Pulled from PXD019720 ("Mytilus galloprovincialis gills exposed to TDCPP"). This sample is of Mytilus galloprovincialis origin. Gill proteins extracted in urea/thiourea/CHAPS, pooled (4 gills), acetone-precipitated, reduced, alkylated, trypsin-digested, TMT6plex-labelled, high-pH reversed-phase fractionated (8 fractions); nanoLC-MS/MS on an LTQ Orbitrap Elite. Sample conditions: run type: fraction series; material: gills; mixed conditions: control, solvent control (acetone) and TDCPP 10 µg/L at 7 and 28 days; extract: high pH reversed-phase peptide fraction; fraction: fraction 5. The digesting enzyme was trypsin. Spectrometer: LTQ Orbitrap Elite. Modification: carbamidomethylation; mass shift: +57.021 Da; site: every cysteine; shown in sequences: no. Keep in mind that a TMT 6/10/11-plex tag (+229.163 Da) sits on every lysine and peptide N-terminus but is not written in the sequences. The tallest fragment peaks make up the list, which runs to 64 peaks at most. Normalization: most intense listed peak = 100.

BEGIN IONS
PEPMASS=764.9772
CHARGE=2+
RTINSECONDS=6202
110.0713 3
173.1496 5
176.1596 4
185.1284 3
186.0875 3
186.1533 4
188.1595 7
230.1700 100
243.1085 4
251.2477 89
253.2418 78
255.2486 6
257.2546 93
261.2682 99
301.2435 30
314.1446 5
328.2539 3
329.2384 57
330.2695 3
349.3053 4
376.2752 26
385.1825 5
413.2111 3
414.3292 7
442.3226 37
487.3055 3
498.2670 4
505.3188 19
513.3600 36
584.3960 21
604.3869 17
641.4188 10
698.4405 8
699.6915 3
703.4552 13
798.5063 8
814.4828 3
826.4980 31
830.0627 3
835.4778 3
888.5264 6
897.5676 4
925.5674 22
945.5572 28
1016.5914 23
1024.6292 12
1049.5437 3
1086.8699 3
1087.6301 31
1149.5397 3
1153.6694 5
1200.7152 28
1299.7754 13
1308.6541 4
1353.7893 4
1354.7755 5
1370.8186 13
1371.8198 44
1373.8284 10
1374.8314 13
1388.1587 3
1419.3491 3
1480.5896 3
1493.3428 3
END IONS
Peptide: VIAAGGQVVEK
P(correct): 0.99
Calculated mass: 1527.9390 Da; Precursor error: +0.5 ppm; Backbone bonds with an ion: 10 of 10; Protein match: Myosin I (MGAL_10B026150, A0A8B6BZN5); Protein positions: 1036-1046; Taxon: Mytilus galloprovincialis; Residues the ladder does not order: none
Peak assignments: y1 at 376.28, y2 at 505.32, y3 at 604.39, y4 at 703.46, y6 at 888.53, y7 at 945.56, y8 at 1016.59, y9 at 1087.63, y10 at 1200.72, b1 at 329.24, b2 at 442.32, b3 at 513.36, b4 at 584.40, b5 at 641.42, b6 at 698.44, b7 at 826.50, b8 at 925.57, b9 at 1024.63, b10 at 1153.67, y2-H2O at 487.31, y5-NH3 at 814.48, a1 at 301.24, a2 at 414.33, a7 at 798.51, a8 at 897.57, int IA at 185.13, int GQ at 186.09, int GGQ at 243.11, int AGGQ at 314.14, whole tag at 230.17